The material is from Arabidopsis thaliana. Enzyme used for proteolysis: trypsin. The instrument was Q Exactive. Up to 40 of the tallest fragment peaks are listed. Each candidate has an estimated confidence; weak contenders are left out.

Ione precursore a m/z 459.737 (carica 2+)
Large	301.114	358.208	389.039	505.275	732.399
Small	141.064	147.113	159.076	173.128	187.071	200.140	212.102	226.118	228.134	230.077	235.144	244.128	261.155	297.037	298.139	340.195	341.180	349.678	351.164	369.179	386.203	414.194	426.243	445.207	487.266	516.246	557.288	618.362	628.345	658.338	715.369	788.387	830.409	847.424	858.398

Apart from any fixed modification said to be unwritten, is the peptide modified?
Nope.

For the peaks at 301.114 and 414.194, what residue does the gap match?
The observed gap, 113.080, agrees with the residue mass of leucine or isoleucine (L/I), 113.084.

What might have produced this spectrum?
ADNIFPNK - 99%

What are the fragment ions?
147.113 is y1+ +K; 261.155 is y2+ +N; 358.208 is y3+ +P; 505.275 is y4+ +F; 618.362 is y5+ +I; 732.399 is y6+ +N; 847.424 is y7+ +D; 187.071 is b2+ +AD; 301.114 is b3+ +N; 414.194 is b4+ +I; 244.128 is y2-NH3+; 340.195 is y3-H2O+; 341.180 is y3-NH3+; 487.266 is y4-H2O+; 715.369 is y6-NH3+; 830.409 is y7-NH3+; 159.076 is a2+; 386.203 is a4+; 200.140 is int NI-CO; 212.102 is int PN; 228.134 is int NI; 230.077 is int DN

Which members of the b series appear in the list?
b2, b3 and b4.

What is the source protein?
Pentatricopeptide repeat-containing protein At1g15480, mitochondrial (At1g15480, Q9XI21), residues 565 to 572 (shared; other genes: 4).

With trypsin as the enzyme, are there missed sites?
No.